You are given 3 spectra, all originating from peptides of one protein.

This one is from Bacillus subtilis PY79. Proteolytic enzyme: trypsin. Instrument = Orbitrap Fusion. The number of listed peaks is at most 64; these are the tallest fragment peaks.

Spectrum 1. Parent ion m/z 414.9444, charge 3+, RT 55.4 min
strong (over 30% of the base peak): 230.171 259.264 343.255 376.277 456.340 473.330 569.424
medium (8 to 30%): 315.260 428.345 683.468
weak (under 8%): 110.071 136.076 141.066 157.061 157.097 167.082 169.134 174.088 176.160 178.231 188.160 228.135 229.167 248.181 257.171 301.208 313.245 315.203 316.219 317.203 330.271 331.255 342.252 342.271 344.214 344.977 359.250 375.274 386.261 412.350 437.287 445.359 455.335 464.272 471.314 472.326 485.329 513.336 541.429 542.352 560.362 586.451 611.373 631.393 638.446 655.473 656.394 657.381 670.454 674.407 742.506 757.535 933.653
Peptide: [TMT6plex]-ILINSPK[TMT6plex]
Probability correct: 99%
Other candidates: none
Fragment assignments:
- 228.135: int. IN
- 230.171: whole tag
- 315.260: a(1)
- 343.255: b(1)
- 359.250: y(1)-17
- 376.277: y(1)
- 428.345: a(2)
- 456.340: b(2)
- 473.330: y(2)
- 541.429: a(3)
- 542.352: y(3)-18
- 560.362: y(3)
- 569.424: b(3)
- 655.473: a(4)
- 656.394: y(4)-18
- 657.381: y(4)-17
- 674.407: y(4)
- 683.468: b(4)

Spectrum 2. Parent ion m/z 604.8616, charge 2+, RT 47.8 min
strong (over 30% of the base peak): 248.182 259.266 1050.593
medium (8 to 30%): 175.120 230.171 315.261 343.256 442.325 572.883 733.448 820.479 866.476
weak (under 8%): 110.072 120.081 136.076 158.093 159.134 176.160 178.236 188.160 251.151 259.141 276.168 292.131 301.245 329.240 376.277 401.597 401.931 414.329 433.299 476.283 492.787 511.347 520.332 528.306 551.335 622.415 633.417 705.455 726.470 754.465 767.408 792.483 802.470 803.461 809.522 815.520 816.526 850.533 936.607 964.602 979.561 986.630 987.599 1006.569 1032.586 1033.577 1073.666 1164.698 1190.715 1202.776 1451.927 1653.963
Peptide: [TMT6plex]-IVYQSLTR
Probability correct: 99%
Other candidates: none
Fragment assignments:
- 136.076: Y immonium
- 158.093: y(1)-17
- 175.120: y(1)
- 230.171: whole tag
- 259.141: y(2)-17
- 276.168: y(2)
- 315.261: a(1)
- 343.256: b(1)
- 414.329: a(2)
- 442.325: b(2)
- 476.283: y(4)
- 705.455: a(4)
- 733.448: b(4)
- 767.408: y(6)
- 792.483: a(5)
- 802.470: b(5)-18
- 803.461: b(5)-17
- 820.479: b(5)
- 866.476: y(7)

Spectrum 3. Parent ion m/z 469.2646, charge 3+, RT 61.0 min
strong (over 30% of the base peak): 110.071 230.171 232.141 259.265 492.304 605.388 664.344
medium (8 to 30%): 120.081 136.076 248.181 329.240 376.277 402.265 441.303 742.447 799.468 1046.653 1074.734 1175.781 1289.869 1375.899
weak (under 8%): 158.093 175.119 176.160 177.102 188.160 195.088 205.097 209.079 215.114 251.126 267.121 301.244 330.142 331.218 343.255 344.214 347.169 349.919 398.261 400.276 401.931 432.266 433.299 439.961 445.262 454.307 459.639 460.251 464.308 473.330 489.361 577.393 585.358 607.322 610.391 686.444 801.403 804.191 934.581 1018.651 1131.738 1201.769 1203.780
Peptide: [TMT6plex]-VYIHGFLDGR
Probability correct: 99%
Other candidates: none
Fragment assignments:
- 110.071: H immonium
- 120.081: F immonium
- 136.076: Y immonium
- 158.093: y(1)-17
- 175.119: y(1)
- 177.102: int. GF-28
- 195.088: int. HG
- 205.097: int. GF
- 215.114: y(2)-17
- 230.171: whole tag
- 232.141: y(2)
- 301.244: a(1)
- 329.240: b(1)
- 330.142: y(3)-17
- 347.169: y(3)
- 460.251: y(4)
- 464.308: a(2)
- 492.304: b(2)
- 577.393: a(3)
- 605.388: b(3)
- 607.322: y(5)
- 664.344: y(6)
- 742.447: b(4)
- 799.468: b(5)
- 801.403: y(7)

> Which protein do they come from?
2,3-bisphosphoglycerate-independent phosphoglycerate mutase (gpmI, P39773).

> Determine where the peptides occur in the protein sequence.
IVYQSLTR (74-81), VYIHGFLDGR (144-153), ILINSPK (358-364).

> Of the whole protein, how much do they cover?
They cover 25 of 511 residues (5%).